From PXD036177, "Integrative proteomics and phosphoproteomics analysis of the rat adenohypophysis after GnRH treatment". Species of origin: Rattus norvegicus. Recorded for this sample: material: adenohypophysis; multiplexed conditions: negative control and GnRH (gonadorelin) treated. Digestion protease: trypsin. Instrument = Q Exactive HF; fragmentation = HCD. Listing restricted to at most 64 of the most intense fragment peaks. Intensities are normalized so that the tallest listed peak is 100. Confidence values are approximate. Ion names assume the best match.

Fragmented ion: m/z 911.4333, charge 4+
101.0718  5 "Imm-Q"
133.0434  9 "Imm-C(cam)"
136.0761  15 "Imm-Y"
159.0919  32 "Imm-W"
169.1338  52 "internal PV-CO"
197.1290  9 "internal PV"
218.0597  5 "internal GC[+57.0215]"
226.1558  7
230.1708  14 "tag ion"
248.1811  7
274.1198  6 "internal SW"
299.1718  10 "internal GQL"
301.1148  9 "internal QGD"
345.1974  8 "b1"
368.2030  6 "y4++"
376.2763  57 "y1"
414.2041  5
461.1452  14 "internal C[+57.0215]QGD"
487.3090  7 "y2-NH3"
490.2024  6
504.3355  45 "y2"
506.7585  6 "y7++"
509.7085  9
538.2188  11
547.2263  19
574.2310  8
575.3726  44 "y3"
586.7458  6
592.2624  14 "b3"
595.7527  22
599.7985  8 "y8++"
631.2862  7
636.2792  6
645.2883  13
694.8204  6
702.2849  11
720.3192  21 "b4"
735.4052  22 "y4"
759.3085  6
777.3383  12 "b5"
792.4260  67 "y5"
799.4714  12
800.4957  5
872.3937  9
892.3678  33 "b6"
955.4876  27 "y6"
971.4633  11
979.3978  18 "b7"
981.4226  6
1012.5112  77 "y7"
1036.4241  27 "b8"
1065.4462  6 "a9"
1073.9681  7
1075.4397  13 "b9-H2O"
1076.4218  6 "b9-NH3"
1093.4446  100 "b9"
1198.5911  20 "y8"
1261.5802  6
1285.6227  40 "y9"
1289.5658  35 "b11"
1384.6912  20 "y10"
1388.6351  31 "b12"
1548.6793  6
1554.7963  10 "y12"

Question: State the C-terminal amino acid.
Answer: That is lysine (K).

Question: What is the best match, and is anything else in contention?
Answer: [+229.1629]-DSC[+57.0215]QGDSGGPVVC[+57.0215]NGQLQGIVSWGYGC[+57.0215]AQK[+229.1629]
P(correct): 99%
Close rivals: none found